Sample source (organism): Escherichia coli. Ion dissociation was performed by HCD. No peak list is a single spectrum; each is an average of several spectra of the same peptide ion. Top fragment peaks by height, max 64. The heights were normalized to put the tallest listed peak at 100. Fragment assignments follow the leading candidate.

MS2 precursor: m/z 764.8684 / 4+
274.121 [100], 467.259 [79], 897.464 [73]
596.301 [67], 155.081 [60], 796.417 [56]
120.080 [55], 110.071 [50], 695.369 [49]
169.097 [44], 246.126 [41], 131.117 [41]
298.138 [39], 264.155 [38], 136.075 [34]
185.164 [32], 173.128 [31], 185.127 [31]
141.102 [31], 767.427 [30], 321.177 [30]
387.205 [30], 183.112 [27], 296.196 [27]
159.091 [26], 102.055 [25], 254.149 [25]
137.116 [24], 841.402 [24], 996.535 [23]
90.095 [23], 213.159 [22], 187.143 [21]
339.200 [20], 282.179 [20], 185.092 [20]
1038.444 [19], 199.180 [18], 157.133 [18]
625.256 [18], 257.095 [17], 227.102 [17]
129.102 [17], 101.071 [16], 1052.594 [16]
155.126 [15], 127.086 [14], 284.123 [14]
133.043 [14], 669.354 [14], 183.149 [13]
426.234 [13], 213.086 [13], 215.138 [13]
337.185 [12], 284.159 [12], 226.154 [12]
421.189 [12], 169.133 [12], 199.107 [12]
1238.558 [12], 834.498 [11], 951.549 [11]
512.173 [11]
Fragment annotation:
- immonium E, 102.055
- immonium H, 110.071
- immonium F, 120.080
- immonium C(cam), 133.043
- a2, 246.126
- b2, 274.121
- internal-DPA, 284.123
- internal-PAE, 298.138
- b3, 387.205
- internal-C[+57.0215]LF, 421.189
- y20^3+, 669.354
- y17-NH3^2+, 841.402
- y18-H2O^2+, 897.464
First choice: IC[+57.0215]LFTVSDDGHLVAQ[+0.9840]DPAEVTTVEGAGPR[+0.9840]
ID confidence: tentative